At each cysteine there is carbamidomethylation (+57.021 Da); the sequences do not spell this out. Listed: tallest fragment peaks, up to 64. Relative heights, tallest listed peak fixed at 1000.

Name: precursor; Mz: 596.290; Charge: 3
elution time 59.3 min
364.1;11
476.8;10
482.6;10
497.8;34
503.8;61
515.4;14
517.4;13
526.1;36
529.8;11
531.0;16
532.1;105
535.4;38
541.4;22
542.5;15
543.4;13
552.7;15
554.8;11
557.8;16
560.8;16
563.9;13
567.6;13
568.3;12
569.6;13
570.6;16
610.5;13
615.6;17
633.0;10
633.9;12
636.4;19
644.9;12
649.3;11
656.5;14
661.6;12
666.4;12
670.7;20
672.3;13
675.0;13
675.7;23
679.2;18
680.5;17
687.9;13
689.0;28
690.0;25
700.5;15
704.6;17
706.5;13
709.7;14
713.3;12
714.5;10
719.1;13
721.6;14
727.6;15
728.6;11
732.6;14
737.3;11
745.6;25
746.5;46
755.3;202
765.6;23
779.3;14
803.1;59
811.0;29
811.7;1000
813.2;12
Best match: DAAKNQVAM(ox)NPHNTIF
Assignment confidence: 0.90
Calculated mass: 1785.8468 Da; Matched intensity: 51%; Bonds covered: 3 of 15; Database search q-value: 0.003; Neutral mass: 1785.848 Da; Order not fixed by the main ion series: D1-A3, K4-T14
Peak annotations: 811.7 [b15++] | 755.3 [b14++] | 765.6 [y13++]

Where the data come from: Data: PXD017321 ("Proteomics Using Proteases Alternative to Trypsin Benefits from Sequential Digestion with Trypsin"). The sample was sourced from Schizosaccharomyces pombe OY26. The sample: strain: oy26; material: whole cell lysate; extract: in-gel digest with AspN. Protease: Asp-N. The mass spectrometer used was LTQ Orbitrap Elite, with CID as the fragmentation method. Low-resolution MS/MS; allow 0.5 m/z on fragment masses.